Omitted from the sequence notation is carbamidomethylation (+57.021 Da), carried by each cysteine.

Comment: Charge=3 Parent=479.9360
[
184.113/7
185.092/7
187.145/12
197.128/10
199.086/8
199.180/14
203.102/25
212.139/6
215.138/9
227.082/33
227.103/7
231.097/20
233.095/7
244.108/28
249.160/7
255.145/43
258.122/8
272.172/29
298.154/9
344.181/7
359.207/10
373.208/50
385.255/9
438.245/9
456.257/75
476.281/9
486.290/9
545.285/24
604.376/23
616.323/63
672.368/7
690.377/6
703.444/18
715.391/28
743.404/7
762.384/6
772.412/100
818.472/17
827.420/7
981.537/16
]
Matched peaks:
604.38: y5
703.44: y6 +V
818.47: y7 +D
981.54: y8 +Y
231.10: b2 +TE
344.18: b3 +L
203.10: a2
Ranked matches:
1) TELLYDVSTLRK [99%]
Calculated monoisotopic mass: 1436.7875 Da
Precursor mass error: -0.9 ppm
Bond coverage: 6 of 11
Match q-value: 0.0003
Protein: Coiled-coil domain-containing protein 135 (LMXM_05_1020, E9AKK8)
Residues: 540-551
Taxon: Leishmania mexicana
Neutral mass: 1436.786 Da
Stretches of unproven order: T1-E2, S8-K12
Likely co-fragmented peptide: LTAWLPEK/2 at m/z 479.27, with b2 215.14, y3 373.21, y4 486.29, y5 672.37, y6 743.40

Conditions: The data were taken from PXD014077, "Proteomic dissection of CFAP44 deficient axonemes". The biological material was derived from Leishmania mexicana MHOM/GT/2001/U1103. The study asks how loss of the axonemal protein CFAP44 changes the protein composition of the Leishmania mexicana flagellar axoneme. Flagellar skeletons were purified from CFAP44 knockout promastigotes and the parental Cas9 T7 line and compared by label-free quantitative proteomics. Sample details: strain: MHOM/GT/2001/U1103 Cas9 T7; material: flagellar skeletons (axonemes) of promastigotes; genotype: parental (Cas9 T7); extract: detergent- and salt-insoluble flagellar skeleton fraction. The proteins had been digested by trypsin. The instrument in this experiment was Q Exactive; ions were fragmented by HCD.